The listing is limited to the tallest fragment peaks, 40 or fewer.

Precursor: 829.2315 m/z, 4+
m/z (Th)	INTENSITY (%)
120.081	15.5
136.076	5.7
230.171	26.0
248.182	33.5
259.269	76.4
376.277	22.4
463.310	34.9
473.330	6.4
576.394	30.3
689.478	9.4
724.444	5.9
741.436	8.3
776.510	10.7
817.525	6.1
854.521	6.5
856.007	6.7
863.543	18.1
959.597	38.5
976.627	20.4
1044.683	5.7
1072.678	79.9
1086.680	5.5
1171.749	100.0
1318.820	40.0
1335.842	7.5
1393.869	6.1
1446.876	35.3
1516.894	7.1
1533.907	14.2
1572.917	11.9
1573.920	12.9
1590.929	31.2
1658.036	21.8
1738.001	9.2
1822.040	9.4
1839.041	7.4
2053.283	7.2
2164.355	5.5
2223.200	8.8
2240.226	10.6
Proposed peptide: [TMT6plex]-K[TMT6plex]TEAALVFQSGFTTNQGVLSSILSK[TMT6plex], confident, 99%
Precursor error: +2.0 ppm | Matched intensity: 72% | Cleavages seen: 17 of 24 | Protein: 8-amino-7-oxononanoate synthase 1 (kbl, O31777) | Position in protein: 99-123
Peak assignments: 120.08 (imm(F)) | 230.17 (intact tag) | 376.28 (y1) | 463.31 (y2) | 576.39 (y3) | 689.48 (y4) | 776.51 (y5) | 817.53 (b3) | 863.54 (y6) | 959.60 (b5) | 976.63 (y7) | 1044.68 (a6) | 1072.68 (b6) | 1171.75 (b7) | 1318.82 (b8) | 1446.88 (b9) | 1516.89 (b10-17) | 1533.91 (b10) | 1572.92 (b11-18) | 1573.92 (b11-18 iso1) | 1590.93 (b11) | 1738.00 (b12) | 1839.04 (b13)

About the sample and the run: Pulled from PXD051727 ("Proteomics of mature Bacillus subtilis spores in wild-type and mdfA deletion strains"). The sample was prepared from Bacillus subtilis PY79. Recorded for this sample: strain: PY79; material: mature spores; extract: high pH reversed-phase peptide fraction; fraction: 8. The sample was digested using trypsin. Which instrument? Orbitrap Fusion.